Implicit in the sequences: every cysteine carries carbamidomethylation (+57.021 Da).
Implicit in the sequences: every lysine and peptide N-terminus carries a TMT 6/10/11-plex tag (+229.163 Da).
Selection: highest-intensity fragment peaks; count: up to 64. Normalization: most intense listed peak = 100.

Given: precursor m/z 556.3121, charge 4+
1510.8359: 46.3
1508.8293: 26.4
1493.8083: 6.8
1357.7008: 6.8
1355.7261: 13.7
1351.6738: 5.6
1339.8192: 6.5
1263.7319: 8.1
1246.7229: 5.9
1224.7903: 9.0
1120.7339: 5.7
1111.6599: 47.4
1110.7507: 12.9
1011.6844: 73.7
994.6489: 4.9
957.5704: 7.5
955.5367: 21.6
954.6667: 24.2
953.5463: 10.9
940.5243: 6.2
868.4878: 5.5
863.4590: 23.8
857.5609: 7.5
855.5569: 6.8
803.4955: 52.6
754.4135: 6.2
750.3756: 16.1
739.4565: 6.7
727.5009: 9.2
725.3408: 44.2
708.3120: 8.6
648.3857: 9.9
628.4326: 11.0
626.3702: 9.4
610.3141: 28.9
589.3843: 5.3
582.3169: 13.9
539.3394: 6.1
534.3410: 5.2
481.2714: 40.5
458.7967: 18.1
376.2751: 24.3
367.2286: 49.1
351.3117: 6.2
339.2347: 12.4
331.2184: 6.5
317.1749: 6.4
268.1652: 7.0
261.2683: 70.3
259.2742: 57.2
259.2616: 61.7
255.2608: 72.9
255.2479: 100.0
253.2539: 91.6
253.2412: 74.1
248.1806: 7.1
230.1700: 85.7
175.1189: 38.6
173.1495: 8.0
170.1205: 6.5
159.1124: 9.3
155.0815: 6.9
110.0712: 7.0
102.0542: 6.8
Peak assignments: y1 +R = 175.1189 | y6 = 954.6667 | y7 +G = 1011.6844 | y8 +V = 1110.7507 | y9 +N = 1224.7903 | y10 +D = 1339.8192 | b1 +H = 367.2286 | b2 +N = 481.2714 | b3 +E = 610.3141 | b4 +D = 725.3408 | y3-NH3 = 628.4326 | y4-NH3 = 727.5009 | b4-NH3 = 708.3120 | a1 = 339.2347 | a3 = 582.3169 | int. GPL = 268.1652 | E immonium = 102.0542 | H immonium = 110.0712 | cleaved tag = 230.1700
Possible identities:
#1 HNEDTGDNVGPLVLKR - confident
Formula: C90[13C]8H162N26[15N]2O30
Calculated monoisotopic mass: 2221.2221 Da
Precursor mass error: -1.2 ppm
Explained intensity: 33%
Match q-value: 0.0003
Protein match: Iron-binding zinc finger CDGSH type domain-containing protein (MGAL_10B014456, A0A8B6HPM6)
Observed mass: 2221.219 Da
Stretches of unproven order: T5-G6, P11-K15

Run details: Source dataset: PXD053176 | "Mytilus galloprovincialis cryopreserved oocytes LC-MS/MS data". This sample is of Mytilus galloprovincialis origin. Sample conditions: material: oocytes; multiplexed conditions: seawater control, DMSO 1.5 M, ethylene glycol 1.5 M, each cryoprotectant with flash freezing or monitored slow freezing; fraction: 4. Proteins were subjected to digestion with trypsin. What were the spectra measured on? LTQ Orbitrap Elite.